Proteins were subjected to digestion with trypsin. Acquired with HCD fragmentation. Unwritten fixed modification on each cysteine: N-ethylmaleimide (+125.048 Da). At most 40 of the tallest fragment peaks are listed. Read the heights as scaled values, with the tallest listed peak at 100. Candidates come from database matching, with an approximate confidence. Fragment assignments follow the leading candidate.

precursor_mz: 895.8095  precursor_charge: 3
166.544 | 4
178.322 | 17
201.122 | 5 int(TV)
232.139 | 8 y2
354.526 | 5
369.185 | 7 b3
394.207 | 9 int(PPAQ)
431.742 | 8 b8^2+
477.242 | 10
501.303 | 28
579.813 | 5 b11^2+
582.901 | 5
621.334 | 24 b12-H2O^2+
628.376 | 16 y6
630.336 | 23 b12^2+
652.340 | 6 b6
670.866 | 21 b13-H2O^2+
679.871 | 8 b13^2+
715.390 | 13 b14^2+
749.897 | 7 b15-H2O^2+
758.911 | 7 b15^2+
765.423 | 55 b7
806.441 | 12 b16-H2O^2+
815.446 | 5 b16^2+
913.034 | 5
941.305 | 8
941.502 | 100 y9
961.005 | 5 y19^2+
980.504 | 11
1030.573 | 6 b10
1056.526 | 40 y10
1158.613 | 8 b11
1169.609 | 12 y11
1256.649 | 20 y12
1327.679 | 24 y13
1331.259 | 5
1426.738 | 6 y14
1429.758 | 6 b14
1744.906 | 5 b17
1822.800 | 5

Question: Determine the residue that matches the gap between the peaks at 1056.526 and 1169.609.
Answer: The separation is 113.083, consistent with leucine or isoleucine (L/I) at residue mass 113.084.

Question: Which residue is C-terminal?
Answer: The residue is arginine (R).

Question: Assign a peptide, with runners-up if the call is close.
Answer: RPDPSVLPPAQTVASLDPSEPVSIGR
Est. probability: 99%
Could also be: none

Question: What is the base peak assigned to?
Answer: Identity of m/z 941.502: y9 - the last 9 residues (PSEPVSIGR), charge 1+.

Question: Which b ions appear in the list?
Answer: b3, b6, b7, b8, b10, b11, b12, b13, b14, b15, b16 and b17.